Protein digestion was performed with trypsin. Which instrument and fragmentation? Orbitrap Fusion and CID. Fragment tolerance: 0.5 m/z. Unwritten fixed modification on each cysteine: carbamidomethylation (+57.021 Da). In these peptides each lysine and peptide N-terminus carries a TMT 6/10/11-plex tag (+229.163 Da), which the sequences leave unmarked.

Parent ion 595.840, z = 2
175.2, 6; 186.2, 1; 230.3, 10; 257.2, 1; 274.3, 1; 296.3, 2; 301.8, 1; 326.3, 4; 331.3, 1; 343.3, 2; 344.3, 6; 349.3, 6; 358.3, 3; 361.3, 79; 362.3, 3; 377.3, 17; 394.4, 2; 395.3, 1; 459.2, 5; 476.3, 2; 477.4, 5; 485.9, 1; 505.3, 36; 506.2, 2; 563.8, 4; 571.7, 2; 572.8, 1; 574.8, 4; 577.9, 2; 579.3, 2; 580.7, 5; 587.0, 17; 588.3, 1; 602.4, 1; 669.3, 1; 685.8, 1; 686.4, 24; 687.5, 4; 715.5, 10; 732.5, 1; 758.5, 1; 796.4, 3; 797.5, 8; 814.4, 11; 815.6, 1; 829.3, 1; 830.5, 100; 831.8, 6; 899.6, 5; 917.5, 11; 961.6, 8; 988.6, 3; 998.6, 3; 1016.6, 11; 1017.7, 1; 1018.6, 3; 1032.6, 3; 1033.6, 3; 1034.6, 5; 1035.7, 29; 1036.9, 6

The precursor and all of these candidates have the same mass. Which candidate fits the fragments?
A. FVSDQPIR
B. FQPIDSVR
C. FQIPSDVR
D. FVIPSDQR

Option: B; peptide: FQPIDSVR. For the b and y ions, the match counts are 8 for A, 14 for B, 12 for C and 11 for D.

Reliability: 99%
Assigned peaks:
mz,ion
175.2,y1
349.3,a1
361.3,y3
362.3,y3 M+1
377.3,b1
459.2,y4-NH3
476.3,y4
477.4,a2
505.3,b2
506.2,b2 M+1
587.0,precursor-H2O++
686.4,y6
715.5,b4
797.5,y7-NH3
814.4,y7
815.6,y7 M+1
830.5,b5
899.6,b6-H2O
917.5,b6
988.6,a7
998.6,b7-H2O
1016.6,b7
1017.7,b7 M+1